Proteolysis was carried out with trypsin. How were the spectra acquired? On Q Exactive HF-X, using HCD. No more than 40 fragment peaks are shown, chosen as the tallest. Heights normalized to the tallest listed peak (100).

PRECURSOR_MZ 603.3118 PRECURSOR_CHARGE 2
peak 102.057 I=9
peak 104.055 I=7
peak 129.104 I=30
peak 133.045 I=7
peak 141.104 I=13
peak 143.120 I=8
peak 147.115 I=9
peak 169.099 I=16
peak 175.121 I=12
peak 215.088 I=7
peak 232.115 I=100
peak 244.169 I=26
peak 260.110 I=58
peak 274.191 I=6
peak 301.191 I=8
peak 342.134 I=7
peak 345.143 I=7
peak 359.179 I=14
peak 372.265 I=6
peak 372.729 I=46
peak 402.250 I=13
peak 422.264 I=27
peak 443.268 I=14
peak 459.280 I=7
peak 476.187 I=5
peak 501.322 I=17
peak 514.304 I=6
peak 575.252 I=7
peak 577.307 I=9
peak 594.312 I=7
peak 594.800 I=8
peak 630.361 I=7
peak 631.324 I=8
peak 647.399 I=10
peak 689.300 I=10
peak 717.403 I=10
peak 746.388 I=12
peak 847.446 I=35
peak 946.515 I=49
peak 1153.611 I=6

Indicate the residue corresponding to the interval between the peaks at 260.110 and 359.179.
Measured gap 99.069 versus residue mass 99.068: a match to valine (V).

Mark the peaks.
147.115: y1+ +K; 244.169: y2+ +P; 372.265: y3+ +K; 847.446: y7+; 946.515: y8+ +V; 260.110: b2+ +C(+57.02)V; 359.179: b3+ +V; 129.104: y1-H2O+; 133.045: a1+; 232.115: a2+; 594.312: precursor-H2O++; 594.800: precursor-NH3++; 345.143: TNE internal; 476.187: TNEM internal; 102.057: immonium E; 104.055: immonium M

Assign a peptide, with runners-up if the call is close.
C(+57.02)VVTNEMKPK
Est. probability: 99%

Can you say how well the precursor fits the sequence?
The m/z should be 603.3045 in theory, so the error is +12.1 ppm.

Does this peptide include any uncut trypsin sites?
It has none.

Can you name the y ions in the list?
y1, y2, y3, y7 and y8.